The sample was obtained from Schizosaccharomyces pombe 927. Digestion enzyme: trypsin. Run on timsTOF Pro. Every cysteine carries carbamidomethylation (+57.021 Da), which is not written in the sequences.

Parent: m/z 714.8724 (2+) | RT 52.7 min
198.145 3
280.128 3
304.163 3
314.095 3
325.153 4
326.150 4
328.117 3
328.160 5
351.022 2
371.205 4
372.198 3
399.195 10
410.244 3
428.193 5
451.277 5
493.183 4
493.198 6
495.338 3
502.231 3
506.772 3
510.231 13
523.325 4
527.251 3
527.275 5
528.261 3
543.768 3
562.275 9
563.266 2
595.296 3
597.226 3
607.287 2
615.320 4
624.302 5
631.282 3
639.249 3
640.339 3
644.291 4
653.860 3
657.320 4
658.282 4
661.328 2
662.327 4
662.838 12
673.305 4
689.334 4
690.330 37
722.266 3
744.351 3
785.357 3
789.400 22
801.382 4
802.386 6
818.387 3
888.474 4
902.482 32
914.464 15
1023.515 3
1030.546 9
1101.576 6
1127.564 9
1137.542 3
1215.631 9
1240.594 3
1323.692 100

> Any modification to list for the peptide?
No reportable modification.

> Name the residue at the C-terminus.
R (arginine).

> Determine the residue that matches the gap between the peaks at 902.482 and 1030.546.
Gap of 128.064 observed, consistent with residue mass 128.059 for glutamine (Q).

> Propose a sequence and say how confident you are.
VNNAQIVQSNWR (high)

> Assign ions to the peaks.
b3 = 328.160, a4 = 371.205, b4 = 399.195, y8-H2O^2 = 506.772, b5-NH3 = 510.231, b5 = 527.251, y4 = 562.275, b6 = 640.339, y5-NH3 = 673.305, y5 = 690.330, y6 = 789.400, y7 = 902.482, y8 = 1030.546, y9 = 1101.576, y10 = 1215.631

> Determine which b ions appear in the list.
b3, b4, b5 and b6.

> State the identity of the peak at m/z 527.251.
m/z 527.251: b5, the first 5 residues (VNNAQ), charge 1+.

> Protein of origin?
FAS1 domain-containing protein fsc1 (fsc1, O94439), residues 127 to 138.